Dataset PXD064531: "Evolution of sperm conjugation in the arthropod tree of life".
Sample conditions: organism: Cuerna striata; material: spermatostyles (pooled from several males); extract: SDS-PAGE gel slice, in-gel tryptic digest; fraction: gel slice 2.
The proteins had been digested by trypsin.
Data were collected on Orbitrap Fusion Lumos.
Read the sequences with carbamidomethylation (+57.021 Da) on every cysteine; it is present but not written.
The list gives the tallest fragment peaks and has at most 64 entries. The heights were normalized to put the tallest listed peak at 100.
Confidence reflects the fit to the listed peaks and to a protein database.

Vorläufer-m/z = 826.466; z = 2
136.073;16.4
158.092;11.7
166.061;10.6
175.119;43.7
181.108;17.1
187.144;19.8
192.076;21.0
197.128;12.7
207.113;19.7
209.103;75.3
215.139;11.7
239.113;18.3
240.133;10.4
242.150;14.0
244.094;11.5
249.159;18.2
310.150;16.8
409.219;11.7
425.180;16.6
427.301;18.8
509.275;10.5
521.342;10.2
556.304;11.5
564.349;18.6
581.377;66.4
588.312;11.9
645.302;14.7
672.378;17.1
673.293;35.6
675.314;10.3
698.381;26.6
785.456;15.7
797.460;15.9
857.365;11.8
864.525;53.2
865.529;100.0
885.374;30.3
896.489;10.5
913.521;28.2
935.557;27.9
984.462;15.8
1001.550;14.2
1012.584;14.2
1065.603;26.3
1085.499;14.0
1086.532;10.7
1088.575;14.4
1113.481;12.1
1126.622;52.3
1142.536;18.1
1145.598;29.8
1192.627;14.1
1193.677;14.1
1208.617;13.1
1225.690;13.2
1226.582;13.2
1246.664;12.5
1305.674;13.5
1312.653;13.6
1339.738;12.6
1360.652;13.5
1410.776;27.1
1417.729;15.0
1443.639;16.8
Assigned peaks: {"175.12": "y1", "672.38": "y6", "785.46": "y7", "913.52": "y8", "1012.58": "y9", "1126.62": "y10", "1225.69": "y11", "1339.74": "y12", "1410.78": "y13", "242.15": "b2", "158.09": "y1-17", "896.49": "y8-17", "409.22": "b4-18", "509.28": "b5-17"}
Candidate: QIANVNVQIAAINQR
Probability: 99%
Competing matches: n/a
Modified residues: none
Chemical formula: C70H122N24O22
Calculated mass: 1650.9166 Da
Backbone bonds with an ion: 9 of 14
Protein: Coiled-coil domain-containing protein 40 (g.30339, A0A1B6F188)
Protein positions: 493-507
Measured neutral mass: 1650.917 Da
Residues whose order the peaks leave open: Q1-I2, A10-Q14
Probably co-isolated: SFGGGTGSGFTSHLLAR, 2+, precursor 826.41. Ions: y7 797.46, y9 1001.55, y10 1088.58, y11 1145.60